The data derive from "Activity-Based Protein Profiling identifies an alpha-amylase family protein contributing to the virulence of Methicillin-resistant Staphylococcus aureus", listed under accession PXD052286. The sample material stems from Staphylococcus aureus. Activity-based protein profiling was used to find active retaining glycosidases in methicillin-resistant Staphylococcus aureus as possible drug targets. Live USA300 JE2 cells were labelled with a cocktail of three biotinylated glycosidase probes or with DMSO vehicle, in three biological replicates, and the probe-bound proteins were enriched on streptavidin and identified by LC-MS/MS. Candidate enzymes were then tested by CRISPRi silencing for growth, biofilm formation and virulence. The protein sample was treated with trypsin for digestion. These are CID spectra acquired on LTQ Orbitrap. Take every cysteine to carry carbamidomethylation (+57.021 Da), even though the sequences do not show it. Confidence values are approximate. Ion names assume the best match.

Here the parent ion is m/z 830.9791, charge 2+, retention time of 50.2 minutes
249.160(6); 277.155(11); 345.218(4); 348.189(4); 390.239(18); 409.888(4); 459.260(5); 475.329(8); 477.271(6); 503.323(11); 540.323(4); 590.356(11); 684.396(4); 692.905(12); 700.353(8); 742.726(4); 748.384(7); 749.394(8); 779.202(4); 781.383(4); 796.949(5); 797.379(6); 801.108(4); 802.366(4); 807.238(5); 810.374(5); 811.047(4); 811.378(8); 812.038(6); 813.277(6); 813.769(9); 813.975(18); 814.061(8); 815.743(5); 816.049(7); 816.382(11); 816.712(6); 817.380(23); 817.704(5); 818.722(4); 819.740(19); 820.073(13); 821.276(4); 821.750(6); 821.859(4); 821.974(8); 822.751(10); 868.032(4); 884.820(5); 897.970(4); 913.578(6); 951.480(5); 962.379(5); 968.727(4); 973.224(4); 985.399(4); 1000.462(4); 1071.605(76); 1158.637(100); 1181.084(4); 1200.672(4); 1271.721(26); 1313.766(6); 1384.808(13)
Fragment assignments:
y3 +SNK: 348.189
y7: 748.384
y10 +PIL: 1071.605
y11 +S: 1158.637
y12 +I: 1271.721
y13 +L: 1384.808
y13²⁺: 692.905
b2 +LY: 277.155
b3 +L: 390.239
b4 +I: 503.323
b5 +S: 590.356
b8 +PIL: 913.578
b12: 1313.766
y13-NH3²⁺: 684.396
a2: 249.160
a4: 475.329
precursor-H2O²⁺: 821.974
internal YLIS: 477.271
Possible sequences:
#1 LYLISPILDATLSNK [near certain]
Modifications: none
Calculated monoisotopic mass: 1659.9447 Da
Precursor mass error: -0.6 ppm
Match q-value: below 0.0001